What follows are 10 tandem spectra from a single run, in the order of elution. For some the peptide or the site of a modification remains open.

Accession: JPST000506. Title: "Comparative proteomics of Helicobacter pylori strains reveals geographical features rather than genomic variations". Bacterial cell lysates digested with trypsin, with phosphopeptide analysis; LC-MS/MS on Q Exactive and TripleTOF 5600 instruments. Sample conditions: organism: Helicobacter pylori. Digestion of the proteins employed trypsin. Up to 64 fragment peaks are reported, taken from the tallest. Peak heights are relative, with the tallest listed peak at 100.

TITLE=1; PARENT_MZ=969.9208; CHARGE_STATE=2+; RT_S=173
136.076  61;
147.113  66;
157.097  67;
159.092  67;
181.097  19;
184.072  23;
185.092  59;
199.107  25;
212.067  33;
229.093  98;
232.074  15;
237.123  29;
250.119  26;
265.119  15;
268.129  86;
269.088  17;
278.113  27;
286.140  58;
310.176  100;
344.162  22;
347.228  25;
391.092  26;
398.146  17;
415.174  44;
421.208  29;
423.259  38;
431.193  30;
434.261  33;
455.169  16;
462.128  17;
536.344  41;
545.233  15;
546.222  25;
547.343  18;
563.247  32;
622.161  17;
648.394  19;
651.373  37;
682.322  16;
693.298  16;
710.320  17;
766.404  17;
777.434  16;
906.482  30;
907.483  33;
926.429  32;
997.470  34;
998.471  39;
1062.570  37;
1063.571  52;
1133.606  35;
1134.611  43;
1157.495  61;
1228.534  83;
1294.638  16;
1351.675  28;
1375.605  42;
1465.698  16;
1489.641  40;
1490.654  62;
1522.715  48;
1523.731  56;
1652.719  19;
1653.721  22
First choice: SPTYNFAC[Carbamidomethyl]AC[Carbamidomethyl]DDLLYK via the M+1 peak 90%
Calculated monoisotopic mass: 1936.8335 Da
Explained intensity: 61%
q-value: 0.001
Protein's organism: Helicobacter pylori
Order taken from the database: S1-P2
Assignments:
147.11  y1
310.18  y2
423.26  y3
536.34  y4
651.37  y5
766.40  y6
926.43  y7
997.47  y8
1157.50  y9
1228.53  y10
1375.61  y11
1489.64  y12
1652.72  y13
185.09  b2
286.14  b3
563.25  b5
710.32  b6
268.13  b3-H2O
431.19  b4-H2O
545.23  b5-H2O
546.22  b5-NH3
157.10  a2
682.32  a6
181.10  int. PT-H2O
199.11  int. PT
232.07  int. AC[Carbamidomethyl]
237.12  int. TY-CO
250.12  int. YN-CO
265.12  int. TY
278.11  int. YN
391.09  int. C[Carbamidomethyl]DD
462.13  int. AC[Carbamidomethyl]DD
136.08  immonium Y
998.47  y8 isotope
1490.65  y12 isotope
1653.72  y13 isotope

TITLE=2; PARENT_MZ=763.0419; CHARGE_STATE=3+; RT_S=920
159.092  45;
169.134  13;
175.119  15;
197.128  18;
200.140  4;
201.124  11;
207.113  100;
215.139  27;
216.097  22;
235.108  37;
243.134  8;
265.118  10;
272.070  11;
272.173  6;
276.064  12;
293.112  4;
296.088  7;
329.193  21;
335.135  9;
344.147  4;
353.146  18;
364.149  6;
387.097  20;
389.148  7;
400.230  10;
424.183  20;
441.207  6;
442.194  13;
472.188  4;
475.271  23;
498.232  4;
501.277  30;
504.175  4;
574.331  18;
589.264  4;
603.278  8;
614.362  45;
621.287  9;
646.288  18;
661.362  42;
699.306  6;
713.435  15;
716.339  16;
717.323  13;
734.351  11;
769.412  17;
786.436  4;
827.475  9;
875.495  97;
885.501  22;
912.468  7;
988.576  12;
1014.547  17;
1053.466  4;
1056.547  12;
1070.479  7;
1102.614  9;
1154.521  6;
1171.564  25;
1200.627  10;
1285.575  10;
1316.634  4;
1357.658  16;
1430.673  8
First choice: [Carbamidomethyl]-QTTAFGAPVWDDNNVITAGPR 30%
Assignments:
175.12  y1
272.17  y2
329.19  y3
400.23  y4
501.28  y5
614.36  y6
713.44  y7
827.48  y8
1056.55  y10
1171.56  y11
1357.66  y12
734.35  b7
441.21  b4-H2O
442.19  b4-NH3
589.26  b5-NH3
646.29  b6-NH3
716.34  b7-H2O
717.32  b7-NH3
912.47  b9-H2O
498.23  int. PVWD
159.09  immonium W

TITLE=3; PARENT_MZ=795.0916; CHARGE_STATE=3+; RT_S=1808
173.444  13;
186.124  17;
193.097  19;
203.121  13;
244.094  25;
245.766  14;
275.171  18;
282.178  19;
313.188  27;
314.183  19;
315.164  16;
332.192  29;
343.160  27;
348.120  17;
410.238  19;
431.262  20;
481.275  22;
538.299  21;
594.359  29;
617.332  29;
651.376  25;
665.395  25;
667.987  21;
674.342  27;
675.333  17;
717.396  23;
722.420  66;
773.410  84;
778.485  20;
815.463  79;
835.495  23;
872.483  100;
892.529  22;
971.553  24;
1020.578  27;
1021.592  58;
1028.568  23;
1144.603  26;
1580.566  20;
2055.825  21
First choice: APLAQIAINAGYDGGVVVNEVQK[Carbamidomethyl] 65%
Assignments:
332.19  y2
431.26  y3
674.34  y5
773.41  y6
872.48  y7
971.55  y8
1028.57  y9
282.18  b3
481.28  b5
594.36  b6
665.40  b7
778.49  b8
892.53  b9
1020.58  b11
186.12  y1-H2O
314.18  y2-H2O
315.16  y2-NH3
244.09  int. NE
313.19  int. LAQ
343.16  int. VNE
410.24  int. PLAQ

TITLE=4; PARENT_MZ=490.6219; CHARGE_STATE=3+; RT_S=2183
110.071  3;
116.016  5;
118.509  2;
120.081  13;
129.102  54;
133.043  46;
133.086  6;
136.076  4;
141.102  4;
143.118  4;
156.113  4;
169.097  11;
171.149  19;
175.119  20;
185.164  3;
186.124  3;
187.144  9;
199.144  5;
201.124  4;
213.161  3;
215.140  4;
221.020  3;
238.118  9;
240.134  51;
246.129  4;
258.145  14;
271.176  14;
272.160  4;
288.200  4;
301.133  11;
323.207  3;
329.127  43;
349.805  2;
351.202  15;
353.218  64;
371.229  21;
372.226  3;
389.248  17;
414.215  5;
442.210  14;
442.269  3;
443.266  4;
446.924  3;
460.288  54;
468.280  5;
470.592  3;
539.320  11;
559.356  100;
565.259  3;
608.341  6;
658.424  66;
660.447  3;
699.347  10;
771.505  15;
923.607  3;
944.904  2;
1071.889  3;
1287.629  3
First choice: [Carbamidomethyl]-VTIPAC[Carbamidomethyl]IVVATLR 75%
Assignments:
175.12  y1
288.20  y2
389.25  y3
460.29  y4
559.36  y5
658.42  y6
771.51  y7
258.15  b2
371.23  b3
468.28  b4
539.32  b5
699.35  b6
271.18  y2-NH3
372.23  y3-NH3
186.12  y3-H2O++
442.27  y4-H2O
443.27  y4-NH3
240.13  b2-H2O
353.22  b3-H2O
129.10  a1
141.10  int. PA-CO
169.10  int. PA
171.15  int. VV-CO
185.16  int. IV-CO
187.14  int. TI-CO
199.14  int. VV
213.16  int. IV
215.14  int. TI
272.16  int. VAT
329.13  int. PAC[Carbamidomethyl]
442.21  int. IPAC[Carbamidomethyl]
133.04  immonium C(cam)

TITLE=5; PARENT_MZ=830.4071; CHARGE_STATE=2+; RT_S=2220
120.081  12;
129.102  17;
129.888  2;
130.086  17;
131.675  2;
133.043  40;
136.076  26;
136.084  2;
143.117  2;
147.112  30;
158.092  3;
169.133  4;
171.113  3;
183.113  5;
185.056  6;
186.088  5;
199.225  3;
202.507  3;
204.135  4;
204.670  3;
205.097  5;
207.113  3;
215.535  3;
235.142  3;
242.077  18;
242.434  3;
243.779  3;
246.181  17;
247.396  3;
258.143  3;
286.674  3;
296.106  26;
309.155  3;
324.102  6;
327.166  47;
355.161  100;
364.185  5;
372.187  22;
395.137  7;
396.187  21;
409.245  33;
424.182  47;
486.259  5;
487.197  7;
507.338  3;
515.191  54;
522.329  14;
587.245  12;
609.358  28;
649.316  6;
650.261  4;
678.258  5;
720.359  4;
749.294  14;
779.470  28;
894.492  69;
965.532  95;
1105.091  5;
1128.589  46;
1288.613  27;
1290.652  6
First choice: SNGLC[Carbamidomethyl]YAN[Deamidated]GISLYVK 99%
Calculated monoisotopic mass: 1658.7974 Da
Explained intensity: 76%
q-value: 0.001
Order taken from the database: S1-L4, G9-I10
Assignments:
147.11  y1
246.18  y2
409.25  y3
522.33  y4
609.36  y5
779.47  y7
894.49  y8
965.53  y9
1128.59  y10
1288.61  y11
372.19  b4
129.10  y1-H2O
130.09  y1-NH3
185.06  b2-NH3
242.08  b3-NH3
355.16  b4-NH3
515.19  b5-NH3
678.26  b6-NH3
749.29  b7-NH3
143.12  int. GL-CO
171.11  int. GL
258.14  int. GIS
296.11  int. C[Carbamidomethyl]Y-CO
324.10  int. C[Carbamidomethyl]Y
364.19  int. SLY
395.14  int. C[Carbamidomethyl]YA
133.04  immonium C(cam)
136.08  immonium Y

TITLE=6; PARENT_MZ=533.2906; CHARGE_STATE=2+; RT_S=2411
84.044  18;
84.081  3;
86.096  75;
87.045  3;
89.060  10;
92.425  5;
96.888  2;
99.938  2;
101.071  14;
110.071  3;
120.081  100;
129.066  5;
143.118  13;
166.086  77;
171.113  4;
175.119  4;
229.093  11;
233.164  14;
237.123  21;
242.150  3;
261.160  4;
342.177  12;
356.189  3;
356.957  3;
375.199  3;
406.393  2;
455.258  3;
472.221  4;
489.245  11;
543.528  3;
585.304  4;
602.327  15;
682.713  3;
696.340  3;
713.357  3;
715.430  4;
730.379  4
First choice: FINNLQVAF 50% / FINNIQVAF 50%
Assignments for the first candidate:
166.09  y1
237.12  y2
261.16  b2
375.20  b3
489.25  b4
602.33  b5
730.38  b6
472.22  b4-NH3
585.30  b5-NH3
713.36  b6-NH3
233.16  a2
143.12  int. VA-CO
171.11  int. VA
229.09  int. NN
242.15  int. LQ
342.18  int. INN
356.19  int. NLQ
455.26  int. INNL
84.04  immonium Q-NH3
86.10  immonium L/I
101.07  immonium Q
120.08  immonium F

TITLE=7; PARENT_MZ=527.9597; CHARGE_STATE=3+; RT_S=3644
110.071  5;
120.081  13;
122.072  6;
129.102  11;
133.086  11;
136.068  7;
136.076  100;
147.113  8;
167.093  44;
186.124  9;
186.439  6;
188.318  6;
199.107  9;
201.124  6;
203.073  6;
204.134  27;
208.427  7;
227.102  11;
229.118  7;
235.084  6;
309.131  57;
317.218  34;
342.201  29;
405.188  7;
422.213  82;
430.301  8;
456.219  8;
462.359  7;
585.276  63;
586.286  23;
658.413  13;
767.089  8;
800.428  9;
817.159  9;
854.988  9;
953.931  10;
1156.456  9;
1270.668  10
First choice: [Carbamidomethyl]-HNIYPEIDLILGK 60% / H[Carbamidomethyl]NIYPEIDLILGK 15%
Assignments for the first candidate:
147.11  y1
204.13  y2
317.22  y3
430.30  y4
658.41  y6
309.13  b2
422.21  b3
585.28  b4
129.10  y1-H2O
186.12  y2-H2O
405.19  b3-NH3
167.09  a1
199.11  int. PE-CO
201.12  int. ID-CO
227.10  int. PE
229.12  int. ID
342.20  int. IDL
110.07  immonium H
136.08  immonium Y
586.29  b4 isotope

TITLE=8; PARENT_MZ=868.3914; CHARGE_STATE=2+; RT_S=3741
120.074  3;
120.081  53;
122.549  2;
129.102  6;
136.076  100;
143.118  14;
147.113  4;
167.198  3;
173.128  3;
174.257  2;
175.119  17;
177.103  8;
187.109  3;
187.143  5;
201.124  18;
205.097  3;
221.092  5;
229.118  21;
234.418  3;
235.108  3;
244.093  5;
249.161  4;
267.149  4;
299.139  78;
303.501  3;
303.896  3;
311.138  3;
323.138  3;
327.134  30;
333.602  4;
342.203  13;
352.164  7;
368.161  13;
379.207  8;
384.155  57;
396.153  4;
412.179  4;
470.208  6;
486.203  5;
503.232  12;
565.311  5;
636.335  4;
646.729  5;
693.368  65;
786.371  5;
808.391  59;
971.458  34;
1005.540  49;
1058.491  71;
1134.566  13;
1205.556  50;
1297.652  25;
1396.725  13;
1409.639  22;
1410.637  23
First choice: YYGFFSYN[Deamidated]GASVGFR 99%
Calculated monoisotopic mass: 1734.7678 Da
Explained intensity: 73%
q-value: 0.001
Order taken from the database: S11-V12, G13-F14
Assignments:
175.12  y1
379.21  y3
565.31  y5
636.34  y6
693.37  y7
808.39  y8
971.46  y9
1058.49  y10
1205.56  y11
1409.64  y13
327.13  b2
384.16  b3
299.14  a2
177.10  int. GF-CO
187.11  int. SV
205.10  int. GF
221.09  int. YG
235.11  int. FS
244.09  int. N[Deamidated]GA
352.16  int. GFF
368.16  int. YGF
120.08  immonium F
136.08  immonium Y
1410.64  y13 isotope

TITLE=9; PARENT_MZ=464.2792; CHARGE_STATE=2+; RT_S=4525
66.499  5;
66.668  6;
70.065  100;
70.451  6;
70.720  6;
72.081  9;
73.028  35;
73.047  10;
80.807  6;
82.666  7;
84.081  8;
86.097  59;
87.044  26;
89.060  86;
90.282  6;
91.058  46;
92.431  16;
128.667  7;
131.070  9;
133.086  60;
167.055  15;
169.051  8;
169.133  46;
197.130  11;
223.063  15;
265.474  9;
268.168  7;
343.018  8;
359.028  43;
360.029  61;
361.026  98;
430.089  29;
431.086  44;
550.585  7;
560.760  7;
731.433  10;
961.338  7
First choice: PVALELGTK 35%
Assignments:
731.43  y7
197.13  b2
268.17  b3
169.13  a2
70.07  immonium P
72.08  immonium V
84.08  immonium K-NH3
86.10  immonium L/I

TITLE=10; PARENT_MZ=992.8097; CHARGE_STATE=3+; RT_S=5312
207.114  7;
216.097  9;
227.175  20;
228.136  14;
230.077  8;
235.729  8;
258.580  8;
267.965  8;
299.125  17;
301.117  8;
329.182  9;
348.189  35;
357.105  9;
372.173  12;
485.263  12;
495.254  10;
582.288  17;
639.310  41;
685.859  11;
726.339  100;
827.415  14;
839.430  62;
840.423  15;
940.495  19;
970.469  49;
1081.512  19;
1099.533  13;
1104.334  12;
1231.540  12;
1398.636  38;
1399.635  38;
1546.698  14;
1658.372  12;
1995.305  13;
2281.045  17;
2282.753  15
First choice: LLEELDNIANTTSFNGQQM[Oxidation]LSGSFSNK via the M+2 peak 85%
Calculated monoisotopic mass: 2973.4026 Da
Explained intensity: 53%
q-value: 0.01
Protein's organism: Helicobacter pylori
Order taken from the database: L5-N7, A9-M19, S25-K27
Assignments:
348.19  y3
495.25  y4
582.29  y5
639.31  y6
726.34  y7
839.43  y8
227.18  b2
485.26  b4
827.42  b7
940.50  b8
216.10  int. NT
228.14  int. NI
230.08  int. DN
372.17  int. LEE
840.42  y8 isotope